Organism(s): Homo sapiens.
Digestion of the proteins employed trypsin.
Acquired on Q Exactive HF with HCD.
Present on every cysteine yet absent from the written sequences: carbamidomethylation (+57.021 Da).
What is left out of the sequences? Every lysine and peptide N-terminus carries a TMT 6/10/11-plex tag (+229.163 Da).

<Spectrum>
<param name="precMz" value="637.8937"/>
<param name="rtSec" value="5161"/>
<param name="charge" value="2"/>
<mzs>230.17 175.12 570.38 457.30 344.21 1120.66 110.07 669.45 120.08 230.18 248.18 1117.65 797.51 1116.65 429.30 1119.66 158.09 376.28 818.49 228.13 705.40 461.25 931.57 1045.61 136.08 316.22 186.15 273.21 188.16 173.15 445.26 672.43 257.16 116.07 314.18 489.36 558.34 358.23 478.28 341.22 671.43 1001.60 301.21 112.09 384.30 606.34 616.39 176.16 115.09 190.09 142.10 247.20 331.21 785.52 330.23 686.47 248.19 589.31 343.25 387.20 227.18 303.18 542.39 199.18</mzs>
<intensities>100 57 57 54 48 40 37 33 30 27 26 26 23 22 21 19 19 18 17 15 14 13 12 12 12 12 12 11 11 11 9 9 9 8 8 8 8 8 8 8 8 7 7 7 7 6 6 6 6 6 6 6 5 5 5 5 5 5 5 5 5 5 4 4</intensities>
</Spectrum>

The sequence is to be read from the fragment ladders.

The precursor m/z of 637.8937 at charge 2+ translates to a neutral mass of 1273.773 Da.

The y-ion series, read from the C-terminus, with a start of 19.018 (water plus a proton):
y1 175.12: +156.10 = R
y ion 331.21: +156.09 = a gap that may be R, or G + V (this step gives no order)
y ion 478.28: +147.07 = F
y ion 606.34: +128.06 = Q
y ion 705.40: +99.06 = V
y ion 818.49: +113.09 = L/I
y ion 931.57: +113.08 = L/I
Gap between the last y ion and the whole peptide (MH+): 343.21 = N with the terminal +229.16

b series read N-terminus first; origin at a proton (1.007):
b1 344.21: +343.20 = N with the terminal +229.16
b2 457.30: +113.09 = L/I
b3 570.38: +113.08 = L/I
b4 669.45: +99.07 = V
b5 797.51: +128.06 = Q
b7 1001.60: +204.09 = a gap that may be F + G (this step gives no order)
Subtract the last b ion from the whole peptide (MH+, less water): 255.17 = a gap that may be R + V (this step gives no order)

Joining the ladders at b 1001.60 and y 331.21: 57.02 = G
Joining the ladders at b 1001.60 and y 175.12: 99.07 = V

Answer: the peptide is NIIVQFGVR, with calculated mass 1273.771 Da. Telling L from I takes more than these masses.

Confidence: very strong
Fragment assignments:
* 112.09 = imm R-NH3
* 120.08 = imm F
* 158.09 = y1-NH3
* 175.12 = y1
* 199.18 = int II-CO
* 227.18 = int II
* 228.13 = int VQ
* 230.17 = tag ion
* 257.16 = y2-NH3
* 314.18 = y3-NH3
* 316.22 = a1
* 331.21 = y3
* 341.22 = int IVQ
* 344.21 = b1
* 429.30 = a2
* 457.30 = b2
* 461.25 = y4-NH3
* 478.28 = y4
* 542.39 = a3
* 570.38 = b3
* 589.31 = y5-NH3
* 606.34 = y5
* 669.45 = b4
* 705.40 = y6
* 797.51 = b5
* 818.49 = y7
* 931.57 = y8
* 1001.60 = b7